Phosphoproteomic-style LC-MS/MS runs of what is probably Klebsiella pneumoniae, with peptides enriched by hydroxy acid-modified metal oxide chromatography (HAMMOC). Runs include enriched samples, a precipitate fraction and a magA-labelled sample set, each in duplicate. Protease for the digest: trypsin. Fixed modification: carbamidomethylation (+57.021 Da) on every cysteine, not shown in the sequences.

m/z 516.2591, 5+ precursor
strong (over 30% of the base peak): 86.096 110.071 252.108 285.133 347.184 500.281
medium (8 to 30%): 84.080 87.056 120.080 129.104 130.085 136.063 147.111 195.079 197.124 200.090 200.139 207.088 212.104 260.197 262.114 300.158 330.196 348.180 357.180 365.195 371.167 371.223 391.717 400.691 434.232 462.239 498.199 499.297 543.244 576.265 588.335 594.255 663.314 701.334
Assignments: 110.071 = immonium H, 347.184 = b(3)-18, 86.096 = immonium L/I, 252.108 = b(2), 500.281 = y(4)-17, 285.133 = int. FH, 300.158 = b(5)^2, 357.180 = b(6)^2, 260.197 = y(2), 84.080 = immonium K-17, 147.111 = y(1), 462.239 = b(4), 130.085 = y(1)-17, 365.195 = b(3), 400.691 = b(7)^2, 371.223 = y(3)-18, 87.056 = immonium N, 120.080 = immonium F, 129.104 = y(1)-18, 499.297 = y(4)-18, 262.114 = int. NF, 348.180 = b(3)-17, 663.314 = int. PHNSLN, 588.335 = y(5)
Sequence: HNLPHNSLNFVFHGGSGSSAQEIK (strong)
Chemical formula: C113H169N35O35
Monoisotopic mass: 2576.2520 Da
Mass error: +2.7 ppm
Matched intensity: 73%
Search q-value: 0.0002
Precursor neutral mass: 2576.259 Da
Order not shown by the fragments: H1-N2, L8-S19, A20-E22